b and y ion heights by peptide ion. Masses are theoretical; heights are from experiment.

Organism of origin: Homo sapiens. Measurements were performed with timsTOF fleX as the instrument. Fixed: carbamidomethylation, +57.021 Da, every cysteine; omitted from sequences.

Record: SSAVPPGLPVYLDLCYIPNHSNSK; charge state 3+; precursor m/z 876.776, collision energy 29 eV
```text
1227.628 49% <y22^2+>
1219.552 40% <y10>
1192.109 23% <y21^2+>
1142.575 100% <y20^2+>
1094.049 70% <y19^2+>
960.470 61% <y16^2+>
806.441 26% <b9>
442.230 67% <b5>
345.177 88% <b4>
246.108 79% <b3>
```

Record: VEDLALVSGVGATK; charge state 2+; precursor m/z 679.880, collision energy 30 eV
```text
1212.647 27% <b13>
1111.599 56% <b12>
831.493 100% <y9>
619.341 56% <y7>
528.266 79% <b5>
457.229 92% <b4>
```

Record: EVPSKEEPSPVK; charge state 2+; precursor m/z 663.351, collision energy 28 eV
```text
1097.584 24% <y10>
1000.531 43% <y9>
913.499 27% <y8>
799.383 57% <b7>
785.404 62% <y7>
670.341 100% <b6>
343.234 65% <y3>
```

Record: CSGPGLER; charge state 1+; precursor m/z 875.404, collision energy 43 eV
```text
701.292 53% <b7>
628.341 23% <y6>
572.250 70% <b6>
571.320 100% <y5>
474.267 87% <y4>
459.166 66% <b5>
```

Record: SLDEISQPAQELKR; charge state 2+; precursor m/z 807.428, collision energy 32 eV
```text
1439.738 18% <b13>
1311.643 34% <b12>
1169.664 32% <y10>
1056.580 49% <y9>
969.548 16% <y8>
841.489 100% <y7>
773.368 39% <b7>
673.399 20% <y5>
645.309 43% <b6>
558.277 37% <b5>
545.341 38% <y4>
445.193 67% <b4>
416.298 34% <y3>
316.150 28% <b3>
```

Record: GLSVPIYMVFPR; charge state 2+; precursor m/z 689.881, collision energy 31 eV
```text
1208.650 15% <y10>
1121.618 22% <y9>
1107.591 29% <b10>
1022.549 100% <y8>
925.496 39% <y7>
812.412 35% <y6>
730.413 20% <b7>
649.349 32% <y5>
567.350 38% <b6>
518.309 19% <y4>
419.240 34% <y3>
357.213 42% <b4>
258.145 37% <b3>
```

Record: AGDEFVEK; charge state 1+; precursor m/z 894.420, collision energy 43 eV
```text
766.362 50% <y6>
748.315 77% <b7>
651.335 72% <y5>
619.272 100% <b6>
522.292 69% <y4>
520.204 37% <b5>
375.224 60% <y3>
373.135 49% <b4>
276.155 75% <y2>
```

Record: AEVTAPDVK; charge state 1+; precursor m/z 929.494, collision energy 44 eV
```text
783.388 42% <b8>
729.414 19% <y7>
684.320 48% <b7>
630.346 54% <y6>
529.298 100% <y5>
458.261 74% <y4>
401.203 63% <b4>
```

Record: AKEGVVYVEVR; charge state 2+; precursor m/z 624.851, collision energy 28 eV
```text
1049.563 71% <y9>
975.515 24% <b9>
920.520 47% <y8>
863.499 10% <y7>
846.472 34% <b8>
764.430 96% <y6>
747.404 50% <b7>
665.362 100% <y5>
584.340 74% <b6>
502.298 33% <y4>
485.272 65% <b5>
329.182 45% <b3>
274.187 60% <y2>
```